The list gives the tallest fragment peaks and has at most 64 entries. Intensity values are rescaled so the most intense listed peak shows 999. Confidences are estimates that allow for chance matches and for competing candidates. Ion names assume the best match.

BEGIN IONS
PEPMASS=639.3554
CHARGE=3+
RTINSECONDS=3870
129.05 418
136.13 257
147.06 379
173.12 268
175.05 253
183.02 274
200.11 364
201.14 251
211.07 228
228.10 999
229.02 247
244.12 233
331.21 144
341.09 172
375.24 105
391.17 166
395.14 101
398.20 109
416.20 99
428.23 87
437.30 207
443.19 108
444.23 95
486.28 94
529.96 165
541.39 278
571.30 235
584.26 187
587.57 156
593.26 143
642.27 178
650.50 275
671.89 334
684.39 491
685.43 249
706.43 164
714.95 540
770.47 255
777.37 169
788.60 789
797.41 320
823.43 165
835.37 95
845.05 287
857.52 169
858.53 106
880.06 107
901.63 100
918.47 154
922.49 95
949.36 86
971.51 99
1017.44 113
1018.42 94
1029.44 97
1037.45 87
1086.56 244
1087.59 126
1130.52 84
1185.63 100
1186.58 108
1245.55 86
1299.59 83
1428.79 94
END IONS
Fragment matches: y1 +K = 147.06, y3 +AL = 331.21, y5 +PI = 541.39, y7 +KT = 770.47, y8 +S = 857.52, y9 +N = 971.51, y9²⁺ = 486.28, y10 +D = 1086.56, y11 +V = 1185.63, y11²⁺ = 593.26, y12 +N = 1299.59, y12²⁺ = 650.50, y13 +E = 1428.79, y13²⁺ = 714.95, y14²⁺ +F = 788.60, y15²⁺ +I = 845.05, b2 +LN = 228.10, b3 +I = 341.09, y1-H2O = 129.05, y11-H2O²⁺ = 584.26, b2-NH3 = 211.07, a2 = 200.11, y8 13C = 858.53, y10 13C = 1087.59
Peptide matches:
1. LNIFENVDNSKTPIALK: secure
Modified residues: none; Molecular formula: C86H142N22O27; Monoisotopic mass: 1915.0415 Da; Precursor mass error: +1.5 ppm; Share of listed intensity explained: 49%; Cleavages seen: 12 of 16; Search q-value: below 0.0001; Residues the ladder does not order: L1-N2, K11-T12, P13-I14, A15-L16

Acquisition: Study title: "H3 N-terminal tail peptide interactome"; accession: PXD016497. Material from Xenopus laevis was analysed. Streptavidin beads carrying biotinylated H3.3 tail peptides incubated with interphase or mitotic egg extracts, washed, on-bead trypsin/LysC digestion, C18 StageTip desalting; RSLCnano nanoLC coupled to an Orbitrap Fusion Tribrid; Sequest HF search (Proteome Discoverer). Sample details: material: egg extract; extract: biotinylated H3.3 N-terminal tail peptide pull-down, streptavidin beads. Proteolysis: trypsin. Fragmentation: HCD. The fragment scans are low resolution (about ±0.5 m/z).